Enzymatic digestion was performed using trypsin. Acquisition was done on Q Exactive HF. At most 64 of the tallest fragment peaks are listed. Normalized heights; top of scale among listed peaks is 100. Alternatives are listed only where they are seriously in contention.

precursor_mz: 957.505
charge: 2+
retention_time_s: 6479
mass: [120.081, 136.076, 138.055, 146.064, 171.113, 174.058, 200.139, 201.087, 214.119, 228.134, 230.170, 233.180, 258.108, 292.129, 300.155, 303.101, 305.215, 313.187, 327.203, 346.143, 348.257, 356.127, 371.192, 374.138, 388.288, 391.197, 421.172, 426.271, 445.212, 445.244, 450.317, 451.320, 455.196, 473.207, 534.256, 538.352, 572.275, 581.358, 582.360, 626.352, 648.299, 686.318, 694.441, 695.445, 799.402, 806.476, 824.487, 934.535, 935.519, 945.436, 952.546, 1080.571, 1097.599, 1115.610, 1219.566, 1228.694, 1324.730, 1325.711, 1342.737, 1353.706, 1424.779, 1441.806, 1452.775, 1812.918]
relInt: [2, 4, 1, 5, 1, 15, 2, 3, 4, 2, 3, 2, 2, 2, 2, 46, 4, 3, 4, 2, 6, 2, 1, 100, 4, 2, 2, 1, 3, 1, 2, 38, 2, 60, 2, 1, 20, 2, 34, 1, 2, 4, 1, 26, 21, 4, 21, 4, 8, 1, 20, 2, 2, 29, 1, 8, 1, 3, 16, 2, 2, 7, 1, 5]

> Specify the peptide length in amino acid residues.
13 residues long.

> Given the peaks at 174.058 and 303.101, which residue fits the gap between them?
Delta = 129.043; match: glutamate (E) (residue mass 129.043).

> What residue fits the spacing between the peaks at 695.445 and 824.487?
Here the gap is 129.042, a match for glutamate (E) with its residue mass of 129.043.

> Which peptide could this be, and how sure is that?
(ac)-MEAVVNLYQELMK(tmtpro) (confident, 99%)

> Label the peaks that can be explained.
136.076  Y immonium
146.064  a1+
171.113  int AV
174.058  b1+
200.139  int NL-CO
201.087  int EA
214.119  int VN
228.134  int NL
258.108  int QE
292.129  int YQ
300.155  int EAV
303.101  b2+
305.215  intact tag
313.187  int VVN
327.203  int VNL
346.143  a3+
356.127  b3-H2O+
371.192  int QEL
374.138  b3+
391.197  int NLY
421.172  int YQE
426.271  int VVNL
445.212  a4+
451.320  y1+
455.196  b4-H2O+
473.207  b4+
534.256  int LYQE
572.275  b5+
582.360  y2+
686.318  b6+
695.445  y3+
799.402  b7+
806.476  y4-H2O+
824.487  y4+
934.535  y5-H2O+
935.519  y5-NH3+
945.436  b8-NH3+
952.546  y5+
1097.599  y6-H2O+
1115.610  y6+
1219.566  b10+
1228.694  y7+
1324.730  y8-H2O+
1325.711  y8-NH3+
1342.737  y8+
1424.779  y9-NH3+
1441.806  y9+

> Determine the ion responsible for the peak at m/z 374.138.
Peak m/z 374.138 -> b3+: the first 3 residues (MEA), charge 1+.